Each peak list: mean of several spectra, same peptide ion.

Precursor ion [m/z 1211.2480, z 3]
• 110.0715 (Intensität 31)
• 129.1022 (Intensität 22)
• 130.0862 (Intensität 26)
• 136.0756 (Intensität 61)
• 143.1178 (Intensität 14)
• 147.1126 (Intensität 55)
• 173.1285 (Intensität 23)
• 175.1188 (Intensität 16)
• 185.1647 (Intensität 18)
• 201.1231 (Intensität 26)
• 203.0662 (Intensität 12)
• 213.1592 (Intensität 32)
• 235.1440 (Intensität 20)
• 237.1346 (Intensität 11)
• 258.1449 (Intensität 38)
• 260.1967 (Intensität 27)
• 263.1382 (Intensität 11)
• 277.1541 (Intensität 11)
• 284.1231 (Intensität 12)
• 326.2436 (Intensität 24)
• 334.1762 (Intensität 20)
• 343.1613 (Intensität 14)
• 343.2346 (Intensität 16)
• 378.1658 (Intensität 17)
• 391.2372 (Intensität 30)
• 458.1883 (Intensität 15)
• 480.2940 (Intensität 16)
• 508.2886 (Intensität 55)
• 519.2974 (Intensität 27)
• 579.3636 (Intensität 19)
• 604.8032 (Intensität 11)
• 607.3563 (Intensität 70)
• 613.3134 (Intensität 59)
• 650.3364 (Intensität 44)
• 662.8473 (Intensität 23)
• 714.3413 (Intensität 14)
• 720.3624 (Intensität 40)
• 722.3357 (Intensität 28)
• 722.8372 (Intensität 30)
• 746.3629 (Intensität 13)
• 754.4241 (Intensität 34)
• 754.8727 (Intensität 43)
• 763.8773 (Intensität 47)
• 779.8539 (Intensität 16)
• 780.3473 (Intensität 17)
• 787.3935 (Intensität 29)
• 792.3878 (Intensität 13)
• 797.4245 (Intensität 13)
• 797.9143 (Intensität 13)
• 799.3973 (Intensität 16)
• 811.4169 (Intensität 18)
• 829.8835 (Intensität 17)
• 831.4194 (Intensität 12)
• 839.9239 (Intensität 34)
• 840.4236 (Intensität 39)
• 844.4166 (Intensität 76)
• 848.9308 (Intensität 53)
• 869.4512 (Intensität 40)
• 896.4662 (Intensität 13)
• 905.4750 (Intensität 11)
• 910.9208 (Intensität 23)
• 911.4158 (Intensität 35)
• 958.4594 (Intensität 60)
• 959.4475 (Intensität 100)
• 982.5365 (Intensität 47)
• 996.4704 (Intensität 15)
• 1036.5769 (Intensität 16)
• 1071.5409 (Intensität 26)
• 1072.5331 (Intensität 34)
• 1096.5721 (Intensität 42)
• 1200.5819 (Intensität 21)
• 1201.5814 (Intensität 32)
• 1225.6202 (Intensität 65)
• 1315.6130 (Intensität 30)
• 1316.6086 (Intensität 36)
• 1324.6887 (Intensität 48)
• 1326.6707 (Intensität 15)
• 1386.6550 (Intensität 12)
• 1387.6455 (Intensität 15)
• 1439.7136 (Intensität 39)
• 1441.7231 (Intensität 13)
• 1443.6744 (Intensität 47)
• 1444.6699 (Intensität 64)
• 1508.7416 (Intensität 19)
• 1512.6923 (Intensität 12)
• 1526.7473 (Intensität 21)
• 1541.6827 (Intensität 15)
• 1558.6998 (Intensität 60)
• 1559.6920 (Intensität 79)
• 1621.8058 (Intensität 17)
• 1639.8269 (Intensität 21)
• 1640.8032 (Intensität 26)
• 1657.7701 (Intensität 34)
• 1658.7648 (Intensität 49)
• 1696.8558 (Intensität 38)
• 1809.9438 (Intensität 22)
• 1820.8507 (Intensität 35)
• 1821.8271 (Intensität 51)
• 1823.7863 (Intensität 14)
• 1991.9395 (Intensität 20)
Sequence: SLGIHVFDLN[Deamidated]EVDSLGIYVDGADEIN[Deamidated]GHMQMIK
How sure: 99%
Elemental formula: C159H247N39O54S2; Matched intensity: 54%; Protein match: Ribose-5-phosphate isomerase A (rpiA, P0A7Z0); Residues: 62-94; Organism: Escherichia coli; Residues whose order the peaks leave open: S1-L2, I4-H5, N10-L15, G16-I17
Fragment annotation: 147.1126 y1+ | 260.1967 y2+ | 391.2372 y3+ | 519.2974 y4+ | 650.3364 y5+ | 787.3935 y6+ | 844.4166 y7+ | 959.4475 y8+ | 1072.5331 y9+ | 1201.5814 y10+ | 1316.6086 y11+ | 1387.6455 y12+ | 1444.6699 y13+ | 722.8372 y13++ | 1559.6920 y14+ | 780.3473 y14++ | 1658.7648 y15+ | 829.8835 y15++ | 1821.8271 y16+ | 911.4158 y16++ | 1991.9395 y18+ | 996.4704 y18++ | 201.1231 b2+ | 258.1449 b3+ | 508.2886 b5+ | 607.3563 b6+ | 754.4241 b7+ | 869.4512 b8+ | 982.5365 b9+ | 1640.8032 b15+ | 129.1022 y1-H2O+ | 130.0862 y1-NH3+ | 1541.6827 y14-H2O+ | 604.8032 b11-H2O++ | 840.4236 b16-H2O++ | 173.1285 a2+ | 480.2940 a5+ | 579.3636 a6+ | 203.0662 int(DS) | 235.1440 int(YV-CO) | 237.1346 int(HV) | 263.1382 int(YV) | 277.1541 int(IY) | 334.1762 int(GIY) | 343.1613 int(VDGA) | 378.1658 int(YVD) | 110.0715 H immonium | 136.0756 Y immonium

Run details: Sample origin: Escherichia coli. Fragmentation technique: HCD.